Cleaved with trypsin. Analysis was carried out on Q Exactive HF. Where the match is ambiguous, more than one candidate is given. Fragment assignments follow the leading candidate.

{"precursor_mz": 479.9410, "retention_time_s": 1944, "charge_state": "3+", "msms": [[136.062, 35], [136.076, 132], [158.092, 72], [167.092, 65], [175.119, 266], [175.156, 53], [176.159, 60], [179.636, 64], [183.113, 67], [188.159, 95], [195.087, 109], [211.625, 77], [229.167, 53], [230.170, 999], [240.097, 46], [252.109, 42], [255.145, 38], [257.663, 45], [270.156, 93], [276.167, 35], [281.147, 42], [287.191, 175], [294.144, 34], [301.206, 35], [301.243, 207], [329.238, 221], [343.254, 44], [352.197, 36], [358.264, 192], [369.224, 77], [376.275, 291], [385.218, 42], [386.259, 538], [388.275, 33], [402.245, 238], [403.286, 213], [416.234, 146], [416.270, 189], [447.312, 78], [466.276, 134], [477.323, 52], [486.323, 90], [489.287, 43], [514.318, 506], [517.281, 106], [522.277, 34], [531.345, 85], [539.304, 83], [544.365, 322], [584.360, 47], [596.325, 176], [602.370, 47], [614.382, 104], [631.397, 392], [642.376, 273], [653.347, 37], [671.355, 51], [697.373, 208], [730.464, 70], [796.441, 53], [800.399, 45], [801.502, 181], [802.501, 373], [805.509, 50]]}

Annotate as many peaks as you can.
- y1-NH3+, 158.09
- y1+, 175.12
- tag ion, 230.17
- GHG internal, 252.11
- y5++, 270.16
- b1+, 287.19
- a2+, 358.26
- y4-NH3+, 385.22
- b2+, 386.26
- y4+, 402.25
- a3+, 486.32
- b3+, 514.32
- y5-NH3+, 522.28
- y5+, 539.30
- y6+, 596.33
- a4+, 614.38
- b4+, 642.38
- y7+, 697.37
- y8+, 796.44

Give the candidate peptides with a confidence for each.
[+229.1629]-GVQQVTGHGGLR, 99%